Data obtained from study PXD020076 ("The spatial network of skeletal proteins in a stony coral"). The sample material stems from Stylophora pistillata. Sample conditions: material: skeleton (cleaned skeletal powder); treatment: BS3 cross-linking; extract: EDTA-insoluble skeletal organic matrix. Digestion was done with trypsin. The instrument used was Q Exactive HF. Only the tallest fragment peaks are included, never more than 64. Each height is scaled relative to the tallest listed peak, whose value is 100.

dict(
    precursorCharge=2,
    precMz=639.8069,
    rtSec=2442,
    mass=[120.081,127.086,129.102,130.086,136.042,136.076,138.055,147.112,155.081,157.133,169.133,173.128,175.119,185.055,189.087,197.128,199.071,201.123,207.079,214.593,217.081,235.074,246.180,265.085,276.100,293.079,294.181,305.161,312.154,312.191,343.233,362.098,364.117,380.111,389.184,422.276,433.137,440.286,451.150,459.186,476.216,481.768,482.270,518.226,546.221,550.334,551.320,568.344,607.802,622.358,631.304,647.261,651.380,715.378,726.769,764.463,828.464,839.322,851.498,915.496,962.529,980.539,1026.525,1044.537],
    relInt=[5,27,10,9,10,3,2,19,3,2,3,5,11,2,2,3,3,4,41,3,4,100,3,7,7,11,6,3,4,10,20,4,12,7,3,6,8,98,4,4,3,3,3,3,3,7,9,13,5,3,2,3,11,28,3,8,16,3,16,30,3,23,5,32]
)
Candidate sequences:
#1 AM[+31.9898]ESLM[+15.9949]QPPVK - 85%
#2 another sequence or form - 15%
PTMs: dioxidation on M2 and oxidation on M6; Chemical formula: C53H91N13O19S2; Theoretical neutral mass: 1277.5996 Da; Mass error: -0.2 ppm; Share of listed intensity explained: 83%; Protein match: Transferrin-like domain-containing protein (M1RYK5); Residues: 969-979; Organism: Stylophora pistillata; Precursor neutral mass: 1277.599 Da; Stretches of unproven order: A1-M2
Peak identities:
235.074 → b2+
440.286 → y4+
207.079 → a2+
1044.537 → y9+
915.496 → y8+
715.378 → y6+
980.539 → y9-CH4SO+
343.233 → y3+
147.112 → y1+
828.464 → y7+
851.498 → y8-CH4SO+
568.344 → y5+
364.117 → b3+
651.380 → y6-CH4SO+
293.079 → int M[+31.9898]E
129.102 → y1-H2O+
551.320 → y5-NH3+
130.086 → y1-NH3+
433.137 → b4-H2O+
764.463 → y7-CH4SO+
380.111 → int M[+31.9898]ES
276.100 → int M[+15.9949]Q
265.085 → int M[+31.9898]E-CO
422.276 → y4-H2O+
294.181 → int PPV
1026.525 → y9-H2O+
173.128 → int SL-CO
451.150 → b4+
217.081 → int ES
201.123 → int SL
362.098 → int M[+31.9898]ES-H2O
199.071 → int ES-H2O
389.184 → int LM[+15.9949]Q
169.133 → int PV-CO
246.180 → y2+
197.128 → int PV
476.216 → int SLM[+15.9949]Q
839.322 → b7+
546.221 → b5-H2O+
189.087 → int ES-CO